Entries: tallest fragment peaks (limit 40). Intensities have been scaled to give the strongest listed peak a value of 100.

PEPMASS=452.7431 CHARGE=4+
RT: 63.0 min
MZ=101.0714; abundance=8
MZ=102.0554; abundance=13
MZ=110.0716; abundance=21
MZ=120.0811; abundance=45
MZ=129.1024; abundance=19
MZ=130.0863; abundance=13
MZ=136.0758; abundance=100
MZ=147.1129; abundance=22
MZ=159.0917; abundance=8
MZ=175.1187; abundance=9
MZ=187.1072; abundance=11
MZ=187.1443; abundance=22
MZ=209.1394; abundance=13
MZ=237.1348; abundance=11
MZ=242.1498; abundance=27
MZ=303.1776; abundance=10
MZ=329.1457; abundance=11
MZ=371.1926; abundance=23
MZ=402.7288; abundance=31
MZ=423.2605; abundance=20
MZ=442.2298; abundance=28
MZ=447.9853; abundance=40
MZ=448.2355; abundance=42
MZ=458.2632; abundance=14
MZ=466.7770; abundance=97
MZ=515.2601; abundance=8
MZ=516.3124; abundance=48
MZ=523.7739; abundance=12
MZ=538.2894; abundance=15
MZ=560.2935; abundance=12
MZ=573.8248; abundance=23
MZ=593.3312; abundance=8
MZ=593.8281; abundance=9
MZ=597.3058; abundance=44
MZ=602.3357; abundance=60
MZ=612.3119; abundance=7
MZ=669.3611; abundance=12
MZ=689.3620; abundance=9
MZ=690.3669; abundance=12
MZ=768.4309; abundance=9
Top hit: IQEAYGDVSGLCRRLK
Reliability: 0.99
Mods: none; Elemental formula: C77H130N24O24S; Precursor mass error: +1.2 ppm; Explained intensity: 63%; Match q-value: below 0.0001; Protein: Calcium-transporting ATPase (Atp2b3, Q0VF55); Species: Mus musculus; Neutral mass: 1806.943 Da
Matched peaks: 101.0714 -> Q immonium, 102.0554 -> E immonium, 129.1024 -> y1-18, 130.0863 -> y1-17, 136.0758 -> Y immonium, 147.1129 -> y1, 187.1072 -> internal VS, 242.1498 -> b2, 329.1457 -> internal QEA, 371.1926 -> b3, 423.2605 -> y7^2, 442.2298 -> b4, 448.2355 -> precursor-18^4, 458.2632 -> y8-17^2, 466.7770 -> y8^2, 516.3124 -> y9^2, 573.8248 -> y10^2, 593.3312 -> y11-18^2, 593.8281 -> y11-17^2, 602.3357 -> y11^2

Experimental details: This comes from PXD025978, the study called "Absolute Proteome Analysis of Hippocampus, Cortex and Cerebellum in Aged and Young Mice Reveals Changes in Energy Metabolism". The sample originates from Mus musculus. Sample conditions: strain: C57BL/10J; extract: SDS lysate, MED FASP LysC and trypsin digest. Digestion of the proteins employed trypsin. Recorded with HCD fragmentation (instrument: Q Exactive HF).